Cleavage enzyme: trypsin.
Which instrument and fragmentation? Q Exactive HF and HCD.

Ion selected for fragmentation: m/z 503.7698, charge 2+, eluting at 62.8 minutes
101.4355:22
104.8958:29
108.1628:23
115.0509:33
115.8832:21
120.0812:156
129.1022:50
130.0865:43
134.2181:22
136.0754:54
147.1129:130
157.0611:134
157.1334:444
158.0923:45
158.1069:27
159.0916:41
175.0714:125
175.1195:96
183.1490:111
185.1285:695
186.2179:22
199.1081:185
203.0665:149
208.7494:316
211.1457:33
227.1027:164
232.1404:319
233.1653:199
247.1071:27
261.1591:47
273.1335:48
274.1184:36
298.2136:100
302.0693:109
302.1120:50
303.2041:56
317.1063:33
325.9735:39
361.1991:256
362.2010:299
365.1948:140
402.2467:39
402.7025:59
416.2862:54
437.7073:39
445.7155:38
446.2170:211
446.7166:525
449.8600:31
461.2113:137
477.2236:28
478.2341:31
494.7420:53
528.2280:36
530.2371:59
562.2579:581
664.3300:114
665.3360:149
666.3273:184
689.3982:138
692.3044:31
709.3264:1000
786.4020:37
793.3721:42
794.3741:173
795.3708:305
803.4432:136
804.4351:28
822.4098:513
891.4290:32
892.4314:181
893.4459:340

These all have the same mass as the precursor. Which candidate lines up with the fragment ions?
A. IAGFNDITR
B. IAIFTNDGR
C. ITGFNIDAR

B. Matched b and y fragment ions: 4 for A, 9 for B and 2 for C.

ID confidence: 0.99
Labelled peaks:
120.08	F immonium
157.13	a2+
158.09	y1-NH3+
175.12	y1+
185.13	b2+
232.14	y2+
233.17	int IF-CO
261.16	int IF
298.21	b3+
402.70	y7-H2O++
461.21	y4+
562.26	y5+
692.30	y6-NH3+
709.33	y6+
822.41	y7+
893.45	y8+